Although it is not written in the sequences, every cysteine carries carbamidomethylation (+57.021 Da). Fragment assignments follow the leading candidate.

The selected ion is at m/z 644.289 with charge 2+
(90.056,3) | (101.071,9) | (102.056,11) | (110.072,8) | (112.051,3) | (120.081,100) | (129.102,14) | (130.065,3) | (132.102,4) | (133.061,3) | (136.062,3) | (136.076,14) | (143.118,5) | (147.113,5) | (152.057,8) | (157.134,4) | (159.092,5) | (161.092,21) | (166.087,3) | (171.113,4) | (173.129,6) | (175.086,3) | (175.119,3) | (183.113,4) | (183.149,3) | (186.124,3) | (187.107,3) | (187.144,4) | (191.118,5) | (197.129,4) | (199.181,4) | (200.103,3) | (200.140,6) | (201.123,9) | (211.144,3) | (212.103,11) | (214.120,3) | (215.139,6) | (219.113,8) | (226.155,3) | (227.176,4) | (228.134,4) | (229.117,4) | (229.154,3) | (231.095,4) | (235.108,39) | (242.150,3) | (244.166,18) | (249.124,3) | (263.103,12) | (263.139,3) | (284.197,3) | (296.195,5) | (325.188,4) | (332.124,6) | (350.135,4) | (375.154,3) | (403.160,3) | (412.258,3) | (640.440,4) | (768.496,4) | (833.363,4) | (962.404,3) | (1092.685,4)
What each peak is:
90.056 → y1 +A
161.092 → y2 +A
263.103 → b2 +DF
350.135 → b3 +S
332.124 → b3-H2O
403.160 → b4-H2O
833.363 → b8-H2O
962.404 → b9-H2O
235.108 → a2
187.144 → LT-CO internal
191.118 → FA-CO internal
197.129 → LT-H2O internal
201.123 → DL-CO internal
215.139 → LT internal
219.113 → FA internal
229.117 → DL internal
231.095 → TE internal
375.154 → SATD internal
102.056 → immonium E
120.081 → immonium F
Putative IDs:
1. DFSATDLTEFAA [tentative]
Neutral mass: 1286.563 Da

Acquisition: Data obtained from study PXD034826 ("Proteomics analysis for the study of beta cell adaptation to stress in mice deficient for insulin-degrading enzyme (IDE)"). Taxonomy: Mus musculus. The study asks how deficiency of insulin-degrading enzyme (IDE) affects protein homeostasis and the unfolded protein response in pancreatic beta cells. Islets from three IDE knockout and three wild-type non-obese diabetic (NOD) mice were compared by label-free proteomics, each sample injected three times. Experimental condition: strain: NOD; material: pancreatic islets. Digestion was done with trypsin. Acquisition instrument: timsTOF. Multiply charged fragments may be listed at their singly charged m/z, since the data were charge-deconvoluted.